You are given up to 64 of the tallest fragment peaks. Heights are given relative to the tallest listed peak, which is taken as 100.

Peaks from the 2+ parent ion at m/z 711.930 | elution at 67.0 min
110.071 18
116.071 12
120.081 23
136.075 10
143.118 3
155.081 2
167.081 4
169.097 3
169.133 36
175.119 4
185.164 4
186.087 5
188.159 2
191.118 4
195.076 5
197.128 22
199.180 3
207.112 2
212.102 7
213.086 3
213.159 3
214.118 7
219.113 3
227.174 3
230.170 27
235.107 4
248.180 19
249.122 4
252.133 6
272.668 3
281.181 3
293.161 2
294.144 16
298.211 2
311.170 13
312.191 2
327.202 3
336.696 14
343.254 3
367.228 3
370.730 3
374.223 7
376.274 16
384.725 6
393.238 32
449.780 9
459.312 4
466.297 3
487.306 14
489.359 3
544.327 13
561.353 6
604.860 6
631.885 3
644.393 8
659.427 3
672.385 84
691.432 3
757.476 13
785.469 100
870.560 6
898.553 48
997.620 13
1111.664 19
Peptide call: (tmt)-GSIGQLLVNPVP (0.99)
Modifications: a TMT 6/10/11-plex tag on the N-terminus; Share of listed intensity explained: 60%; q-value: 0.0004; Stretches of unproven order: G1-S2, P10-V11
Fragment annotation:
110.071 18 ?
116.071 12 y1
120.081 23 ?
136.075 10 ?
143.118 3 ?
155.081 2 ?
167.081 4 ?
169.097 3 ?
169.133 36 ?
175.119 4 ?
185.164 4 int LV-CO
186.087 5 int GQ
188.159 2 ?
191.118 4 ?
195.076 5 ?
197.128 22 y2-H2O
199.180 3 int LL-CO
207.112 2 ?
212.102 7 int NP
213.086 3 ?
213.159 3 int LV
214.118 7 int VN
219.113 3 ?
227.174 3 int LL
230.170 27 cleaved tag
235.107 4 ?
248.180 19 ?
249.122 4 ?
252.133 6 ?
272.668 3 ?
281.181 3 ?
293.161 2 ?
294.144 16 ?
298.211 2 ?
311.170 13 int VNP
312.191 2 y3
327.202 3 int LVN
336.696 14 ?
343.254 3 ?
367.228 3 ?
370.730 3 ?
374.223 7 b2
376.274 16 ?
384.725 6 ?
393.238 32 ?
449.780 9 ?
459.312 4 a3
466.297 3 ?
487.306 14 b3
489.359 3 ?
544.327 13 b4
561.353 6 ?
604.860 6 ?
631.885 3 ?
644.393 8 a5
659.427 3 ?
672.385 84 b5
691.432 3 ?
757.476 13 a6
785.469 100 b6
870.560 6 a7
898.553 48 b7
997.620 13 b8
1111.664 19 b9

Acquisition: The enzyme used for digestion was trypsin.